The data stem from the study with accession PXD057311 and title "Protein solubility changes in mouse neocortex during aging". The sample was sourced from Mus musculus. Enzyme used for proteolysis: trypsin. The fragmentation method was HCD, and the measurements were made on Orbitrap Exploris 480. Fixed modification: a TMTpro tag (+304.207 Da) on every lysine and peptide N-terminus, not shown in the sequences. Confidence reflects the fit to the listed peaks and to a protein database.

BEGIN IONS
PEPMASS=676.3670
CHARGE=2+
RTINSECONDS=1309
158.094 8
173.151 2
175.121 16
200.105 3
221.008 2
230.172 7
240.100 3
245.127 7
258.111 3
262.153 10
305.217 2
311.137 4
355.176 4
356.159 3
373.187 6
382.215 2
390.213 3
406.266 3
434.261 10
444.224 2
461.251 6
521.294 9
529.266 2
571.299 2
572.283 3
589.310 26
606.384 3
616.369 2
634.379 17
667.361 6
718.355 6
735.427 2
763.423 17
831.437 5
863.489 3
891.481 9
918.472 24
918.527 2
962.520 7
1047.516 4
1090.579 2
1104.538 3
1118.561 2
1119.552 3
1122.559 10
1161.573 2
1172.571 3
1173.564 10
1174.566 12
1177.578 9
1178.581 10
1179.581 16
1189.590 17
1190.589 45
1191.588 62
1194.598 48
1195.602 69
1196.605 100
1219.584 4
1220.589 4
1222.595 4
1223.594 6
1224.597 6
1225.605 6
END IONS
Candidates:
1) ESLEQAQSR (0.99)
Calculated mass: 1350.7064 Da
Explained intensity: 30%
Cleavages seen: 8 of 8
Protein match: Rap guanine nucleotide exchange factor 2 (Rapgef2, Q8CHG7)
Species: Mus musculus
Order not shown by the fragments: none
Fragment assignments: {"y1-NH3": 158.094, "y1": 175.121, "y2-NH3": 245.127, "y2": 262.153, "tag ion": 305.217, "y3-NH3": 373.187, "y3": 390.213, "a1": 406.266, "b1": 434.261, "y4-NH3": 444.224, "y4": 461.251, "b2": 521.294, "y5-H2O": 571.299, "y5-NH3": 572.283, "y5": 589.310, "a3": 606.384, "b3-H2O": 616.369, "b3": 634.379, "prec-H2O^2+": 667.361, "y6": 718.355, "a4": 735.427, "b4": 763.423, "y7": 831.437, "a5": 863.489, "b5": 891.481, "y8": 918.472, "b6": 962.520, "b7": 1090.579}